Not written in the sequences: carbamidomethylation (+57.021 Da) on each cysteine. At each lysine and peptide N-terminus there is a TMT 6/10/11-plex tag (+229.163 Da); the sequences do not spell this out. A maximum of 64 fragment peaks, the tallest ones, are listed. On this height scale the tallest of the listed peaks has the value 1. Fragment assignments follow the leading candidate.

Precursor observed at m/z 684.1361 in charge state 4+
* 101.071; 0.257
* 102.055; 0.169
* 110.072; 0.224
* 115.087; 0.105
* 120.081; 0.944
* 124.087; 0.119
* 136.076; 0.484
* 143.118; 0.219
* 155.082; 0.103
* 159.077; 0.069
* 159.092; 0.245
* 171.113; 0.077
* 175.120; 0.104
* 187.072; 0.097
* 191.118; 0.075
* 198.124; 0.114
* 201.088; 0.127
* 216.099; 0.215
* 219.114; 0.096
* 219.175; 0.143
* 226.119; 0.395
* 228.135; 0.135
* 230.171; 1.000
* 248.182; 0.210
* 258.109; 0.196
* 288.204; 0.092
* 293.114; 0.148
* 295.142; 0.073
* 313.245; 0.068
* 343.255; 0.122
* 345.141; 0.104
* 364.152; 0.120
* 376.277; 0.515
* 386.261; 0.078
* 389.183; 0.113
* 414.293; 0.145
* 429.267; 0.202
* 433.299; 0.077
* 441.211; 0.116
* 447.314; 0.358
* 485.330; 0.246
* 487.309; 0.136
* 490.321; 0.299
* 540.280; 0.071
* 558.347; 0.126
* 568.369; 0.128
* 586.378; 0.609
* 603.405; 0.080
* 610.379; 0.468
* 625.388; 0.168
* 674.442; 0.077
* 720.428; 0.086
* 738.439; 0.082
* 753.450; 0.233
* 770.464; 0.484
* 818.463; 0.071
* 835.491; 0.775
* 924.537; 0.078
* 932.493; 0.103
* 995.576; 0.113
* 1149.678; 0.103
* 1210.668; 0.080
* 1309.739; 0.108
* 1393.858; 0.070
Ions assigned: 101.07 (Q immonium); 102.06 (E immonium); 136.08 (Y immonium); 216.10 (GAS internal); 226.12 (PGA internal); 230.17 (intact tag); 343.26 (b1); 364.15 (YEA internal); 376.28 (y1); 389.18 (PQY internal); 414.29 (b2); 441.21 (PGASQ internal); 447.31 (y2); 485.33 (b3); 540.28 (PGASQV internal); 568.37 (b4-18); 586.38 (b4); 610.38 (y3); 720.43 (y4-18); 738.44 (y4); 770.46 (b6); 818.46 (y5-17); 835.49 (y5); 924.54 (b8); 995.58 (b9); 1210.67 (b11); 1309.74 (b12)
Matches: {"LAATPSPGASQVYEALLPQYAK": "very high"}
Modified residues: only the fixed ones | Formula: C120[13C]8H203N27[15N]2O36 | Mass error: -0.1 ppm | Explained intensity: 57% | Cleavages seen: 14 of 21 | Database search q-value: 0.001 | Protein match: Xylulose kinase (XYLB, O75191) | Residues: 501-522 | Order taken from the database: P5-S6, P7-G8, S10-Q11, Y13-L17

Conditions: The sample is from Homo sapiens. Conditions of this sample: strain: iPSC line with NKX2-1 GFP and SFTPC tdTomato reporters; material: iPSC-derived alveolar epithelial type 2 cells; genotype: doxycycline-inducible KRAS G12D in AAVS1; extract: whole proteome; tmt mix: doxycycline vs vehicle. The proteins had been digested by trypsin. Acquisition instrument: Q Exactive HF-X. Note that fragments of known charge are reported as if singly charged.